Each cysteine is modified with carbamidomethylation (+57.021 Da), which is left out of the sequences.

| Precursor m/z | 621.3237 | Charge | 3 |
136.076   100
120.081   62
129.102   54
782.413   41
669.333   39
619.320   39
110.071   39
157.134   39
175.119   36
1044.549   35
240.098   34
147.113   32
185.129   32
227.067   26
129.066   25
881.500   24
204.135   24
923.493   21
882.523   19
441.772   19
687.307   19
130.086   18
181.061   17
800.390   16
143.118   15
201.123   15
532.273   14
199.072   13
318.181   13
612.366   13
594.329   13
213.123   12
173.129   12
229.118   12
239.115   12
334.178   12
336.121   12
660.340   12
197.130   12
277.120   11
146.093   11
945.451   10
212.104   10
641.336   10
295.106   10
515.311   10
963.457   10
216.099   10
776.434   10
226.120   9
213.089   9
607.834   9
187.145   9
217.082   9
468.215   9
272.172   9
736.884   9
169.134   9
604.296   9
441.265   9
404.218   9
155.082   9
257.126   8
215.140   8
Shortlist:
#1 QQLDYGIYVIHQAEGK, 90%
Chemical formula: C84H128N22O26 | Monoisotopic mass: 1860.9370 Da | Mass error: +6.6 ppm | Matched intensity: 46% | Backbone bonds with an ion: 10 of 15
Fragment matches:
136.076   100 "imm Y"
120.081   62 "none"
129.102   54 "y1-18"
782.413   41 "y7"
669.333   39 "y6"
619.320   39 "none"
110.071   39 "imm H"
157.134   39 "none"
175.119   36 "none"
1044.549   35 "y9"
240.098   34 "b2-17"
147.113   32 "y1"
185.129   32 "none"
227.067   26 "none"
129.066   25 "none"
881.500   24 "y8"
204.135   24 "y2"
923.493   21 "none"
882.523   19 "none"
441.772   19 "none"
687.307   19 "b6-18"
130.086   18 "y1-17"
181.061   17 "none"
800.390   16 "b7-18"
143.118   15 "none"
201.123   15 "none"
532.273   14 "y5"
199.072   13 "none"
318.181   13 "none"
612.366   13 "none"
594.329   13 "none"
213.123   12 "none"
173.129   12 "none"
229.118   12 "none"
239.115   12 "b2-18"
334.178   12 "int YGI"
336.121   12 "int DYG"
660.340   12 "none"
197.130   12 "none"
277.120   11 "none"
146.093   11 "none"
945.451   10 "none"
212.104   10 "none"
641.336   10 "none"
295.106   10 "none"
515.311   10 "none"
963.457   10 "b8-18"
216.099   10 "none"
776.434   10 "none"
226.120   9 "none"
213.089   9 "none"
607.834   9 "y11^2+"
187.145   9 "none"
217.082   9 "none"
468.215   9 "b4-17"
272.172   9 "none"
736.884   9 "none"
169.134   9 "none"
604.296   9 "none"
441.265   9 "none"
404.218   9 "y4"
155.082   9 "none"
257.126   8 "b2"
215.140   8 "none"

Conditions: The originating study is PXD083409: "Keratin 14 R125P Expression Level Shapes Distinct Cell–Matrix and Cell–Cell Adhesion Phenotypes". Species sampled: Homo sapiens. Experimental condition: material: integrin adhesion complexes from keratinocytes; time: 72 h culture; extract: DTBP-crosslinked integrin adhesion complex isolation, in-gel trypsin digestion. Proteolysis was carried out with trypsin. Source instrument: Q Exactive HF.